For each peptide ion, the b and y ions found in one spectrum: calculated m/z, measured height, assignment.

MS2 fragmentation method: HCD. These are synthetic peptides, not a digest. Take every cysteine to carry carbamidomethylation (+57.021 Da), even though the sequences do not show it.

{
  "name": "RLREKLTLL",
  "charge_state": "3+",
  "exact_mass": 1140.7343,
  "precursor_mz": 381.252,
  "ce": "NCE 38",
  "mz": [132.102,213.650,245.186,270.192,278.172,342.219,346.234,358.731,398.761,426.294,449.285,505.827,555.336,683.431,796.515,897.563],
  "ab": [96,15,9,10,42,100,1,3,30,22,28,7,36,6,1,3],
  "ion": ["y1","b3²⁺","y2","b2","b4²⁺","b5²⁺","y3","y6²⁺","b6²⁺","b3","b7²⁺","b8²⁺","b4","b5","b6","b7"]
}

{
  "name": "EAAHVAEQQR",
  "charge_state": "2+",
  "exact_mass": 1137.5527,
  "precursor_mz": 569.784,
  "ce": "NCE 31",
  "mz": [175.119,201.087,303.178,409.183,431.236,434.225,469.744,505.262,508.251,560.279,579.289,631.316,708.331,730.384,867.443,938.480],
  "ab": [11,9,4,34,13,72,29,13,20,19,7,100,4,77,17,8],
  "ion": ["y1","b2","y2","b4","y3","y7²⁺","y8²⁺","y9²⁺","b5","y4","b6","y5","b7","y6","y7","y8"]
}

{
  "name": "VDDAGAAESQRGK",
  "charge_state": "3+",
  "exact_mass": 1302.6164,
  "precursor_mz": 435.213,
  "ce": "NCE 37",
  "mz": [147.113,204.134,215.103,288.167,330.130,352.688,360.235,388.206,423.725,452.236,458.188,487.754,488.294,545.268,575.326,602.781,704.369,775.406,846.443,903.464,974.501],
  "ab": [4,8,20,3,7,6,10,26,13,23,14,13,10,3,85,4,79,100,28,62,7],
  "ion": ["y1","y2","b2","y5²⁺","b3","y6²⁺","y3","y7²⁺","y8²⁺","y9²⁺","b5","y10²⁺","y4","y11²⁺","y5","y12²⁺","y6","y7","y8","y9","y10"]
}

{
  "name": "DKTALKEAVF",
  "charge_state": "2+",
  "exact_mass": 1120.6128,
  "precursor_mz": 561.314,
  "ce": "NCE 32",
  "mz": [166.086,244.129,265.155,345.177,393.721,416.214,429.240,478.774,503.800,529.298,593.329,657.393,706.413,777.451,786.436,857.473,878.498,956.541],
  "ab": [100,54,26,20,3,11,18,20,13,24,23,7,17,23,8,26,39,23],
  "ion": ["y1","b2","y2","b3","b7²⁺","b4","b8²⁺","b9²⁺","y9²⁺","b5","y5","b6","y6","y7","b7","b8","y8","b9"]
}

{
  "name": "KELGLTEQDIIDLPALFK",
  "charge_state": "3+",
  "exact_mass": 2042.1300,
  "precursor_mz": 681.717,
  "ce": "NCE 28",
  "mz": [147.113,258.145,288.181,294.181,344.723,371.229,386.216,407.265,428.250,450.245,458.779,478.302,507.759,515.321,541.334,564.301,575.355,642.382,678.356,688.439,771.425,803.466,899.483,916.550,1014.510,1029.634,1127.594,1144.661,1355.705],
  "ab": [4,2,3,8,2,9,2,4,3,3,7,2,25,1,29,8,53,11,4,31,14,100,8,88,74,9,36,9,3],
  "ion": ["y1","b2","y5²⁺","y2","y6²⁺","b3","b7²⁺","y3","b4","b8²⁺","y8²⁺","y4","b9²⁺","y9²⁺","b5","b10²⁺","y5","b6","b12²⁺","y6","b7","y7","b8","y8","b9","y9","b10","y10","b12"]
}